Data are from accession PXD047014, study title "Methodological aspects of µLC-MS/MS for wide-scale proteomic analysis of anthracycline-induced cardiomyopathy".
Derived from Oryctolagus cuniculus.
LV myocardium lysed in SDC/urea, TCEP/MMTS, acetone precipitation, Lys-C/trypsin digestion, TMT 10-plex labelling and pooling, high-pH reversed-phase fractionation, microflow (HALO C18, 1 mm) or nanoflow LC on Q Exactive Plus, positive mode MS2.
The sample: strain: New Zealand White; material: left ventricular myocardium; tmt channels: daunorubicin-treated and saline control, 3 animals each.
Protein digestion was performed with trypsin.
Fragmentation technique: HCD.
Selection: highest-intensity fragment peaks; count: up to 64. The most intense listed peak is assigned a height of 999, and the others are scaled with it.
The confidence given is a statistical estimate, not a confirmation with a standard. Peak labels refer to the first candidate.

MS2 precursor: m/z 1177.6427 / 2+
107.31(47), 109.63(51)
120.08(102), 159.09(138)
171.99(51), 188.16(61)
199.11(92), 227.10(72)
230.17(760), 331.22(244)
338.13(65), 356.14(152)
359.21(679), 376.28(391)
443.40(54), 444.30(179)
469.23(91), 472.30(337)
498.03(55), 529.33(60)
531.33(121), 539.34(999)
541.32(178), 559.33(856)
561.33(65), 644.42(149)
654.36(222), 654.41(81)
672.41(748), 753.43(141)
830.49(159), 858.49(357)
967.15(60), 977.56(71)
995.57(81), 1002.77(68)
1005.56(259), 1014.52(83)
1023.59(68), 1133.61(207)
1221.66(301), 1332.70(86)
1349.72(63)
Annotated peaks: y(1) +K[TMT6plex] at 376.28; y(2) +Y at 539.34; y(3) +D at 654.36; y(4) +V at 753.43; y(6) +EL at 995.57; y(8) +PE at 1221.66; y(9) +Q at 1349.72; b(1) +[TMT6plex]-E at 359.21; b(2) +I at 472.30; b(3) +S at 559.33; b(4) +L at 672.41; b(5) +W at 858.49; b(6) +F at 1005.56; b(7) +Q at 1133.61; y(6)-H2O at 977.56; y(9)-NH3 at 1332.70; b(3)-H2O at 541.32; b(4)-H2O at 654.41; a(1) at 331.22; a(2) at 444.30; a(3) at 531.33; a(4) at 644.42; a(5) at 830.49; int PE-CO at 199.11; int PE at 227.10; int PEE-H2O at 338.13; int PEE at 356.14; int PEEL at 469.23; F immonium at 120.08; W immonium at 159.09; whole tag at 230.17
Suggested sequence: [TMT6plex]-EISLWFQPEELVDYK[TMT6plex]
P(correct): 0.99
Molecular formula: C106[13C]8H170N20[15N]2O31
Calculated mass: 2353.2611 Da
Precursor mass error: +4.1 ppm
Bonds covered: 12 of 14
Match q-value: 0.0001
Neutral mass: 2353.271 Da
Order not fixed by the main ion series: P8-E9, E10-L11